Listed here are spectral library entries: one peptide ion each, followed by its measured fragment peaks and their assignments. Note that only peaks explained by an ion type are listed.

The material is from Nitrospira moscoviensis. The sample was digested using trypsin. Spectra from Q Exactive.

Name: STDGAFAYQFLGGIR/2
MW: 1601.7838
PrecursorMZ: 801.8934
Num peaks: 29
120.080 74 F immonium
136.075 28 Y immonium
158.091 10 y1-NH3
161.091 12 a2
171.075 37 b2-H2O
173.055 19 internal DG
175.118 75 y1
189.086 22 b2
191.116 10 internal AF-CO
219.112 11 internal AF
244.092 42 internal DGA
276.135 12 internal QF
286.103 11 b3-H2O
343.124 10 b4-H2O
345.223 12 y3
361.134 13 b4
363.164 14 internal AYQ
402.244 25 y4
414.160 15 b5-H2O
510.231 13 internal FAYQ
515.330 18 y5
662.399 40 y6
773.434 9 y7-NH3
790.457 52 y7
953.512 89 y8
1024.553 100 y9
1171.621 91 y10
1242.669 15 y11
1299.691 22 y12
Confidence: 99%

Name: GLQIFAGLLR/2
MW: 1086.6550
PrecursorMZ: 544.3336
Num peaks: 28
84.045 26 Q-NH3 immonium
86.097 88 L/I immonium
101.071 100 Q immonium
112.086 5 R-NH3 immonium
120.080 48 F immonium
129.065 4 internal AG
143.117 80 a2
158.093 3 y1-NH3
171.112 45 b2
175.118 37 y1
191.117 6 internal FA-CO
214.154 13 internal LQ-CO
219.113 4 internal FA
233.163 31 internal IF-CO
242.148 18 internal LQ
261.159 20 internal IF
271.175 15 a3
276.133 7 internal FAG
284.195 3 internal GLL
288.202 8 y2
299.169 39 b3
389.215 5 internal QIF
401.287 3 y3
441.280 6 y4-NH3
458.306 37 y4
529.343 45 y5
676.411 82 y6
789.495 41 y7
Confidence: 99%

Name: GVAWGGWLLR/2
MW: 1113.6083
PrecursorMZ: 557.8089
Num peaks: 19
86.097 83 L/I immonium
129.102 100 a2
157.096 52 b2
157.106 5 y1-H2O
158.091 6 y1-NH3
159.091 64 W immonium
171.112 6 internal VA
175.118 33 y1
228.133 12 b3
230.128 14 internal AW-CO
258.123 9 internal AW
288.199 6 y2
301.128 10 internal WGG
401.284 6 y3
414.213 6 b4
644.388 8 y5
701.405 77 y6
887.487 25 y7
958.508 17 y8
Confidence: 99%

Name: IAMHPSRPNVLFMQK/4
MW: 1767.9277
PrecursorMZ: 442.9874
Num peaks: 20
129.102 91 y1-H2O
130.086 54 y1-NH3
147.112 58 y1
157.133 20 a2
185.126 11 b2
257.159 26 y2-H2O
258.143 61 y2-NH3
275.170 15 y2
340.142 56 internal AMH
341.193 16 internal PSR
406.212 27 y3
485.260 13 y12+++
502.759 14 b9++
552.288 55 b10++
553.284 20 y4
650.342 32 y11-NH3++
651.354 29 internal PSRPNV
658.858 100 y11++
666.368 10 y5
727.391 10 y12++
Confidence: 99%

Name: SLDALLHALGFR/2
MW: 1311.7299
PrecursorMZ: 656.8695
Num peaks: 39
110.071 26 H immonium
112.087 4 R-NH3 immonium
120.080 56 F immonium
157.133 7 internal AL-CO
158.091 8 y1-NH3
159.076 5 internal DA-CO
173.128 100 a2
175.118 31 y1
185.127 9 internal AL
187.070 8 internal DA
201.122 41 b2
209.102 11 internal HA
229.117 9 internal LD
251.149 9 internal LH
298.138 5 b3-H2O
300.154 22 internal LDA
316.149 65 b3
322.186 11 y2
350.696 26 y6++
359.191 7 a4
362.177 4 y3-NH3
369.175 18 b4-H2O
379.206 16 y3
387.185 38 b4
407.236 7 y7++
435.269 5 internal ALLH
472.273 8 a5
482.258 9 b5-H2O
492.290 21 y4
499.298 6 y9++
500.269 10 b5
556.813 6 y10++
563.327 48 y5
683.358 5 y6-NH3
700.385 79 y6
813.469 59 y7
926.550 20 y8
997.590 14 y9
1112.616 23 y10
Confidence: 99%

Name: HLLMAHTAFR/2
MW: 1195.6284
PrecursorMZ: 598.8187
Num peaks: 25
86.097 12 L/I immonium
104.053 2 M immonium
110.071 100 H immonium
112.087 3 R-NH3 immonium
120.080 16 F immonium
175.118 23 y1
209.102 2 internal AH
223.154 72 a2
227.176 2 internal LL
239.113 3 internal HT
251.149 62 b2
305.159 2 y2-NH3
346.222 23 b3-H2O
351.686 2 y6++
364.232 7 b3
494.272 4 y4
566.306 3 b5
631.325 8 y5
702.371 13 y6
703.362 3 b6
833.399 18 y7
928.474 3 y8-H2O
929.453 4 y8-NH3
946.488 52 y8
1059.569 17 y9
Confidence: 99%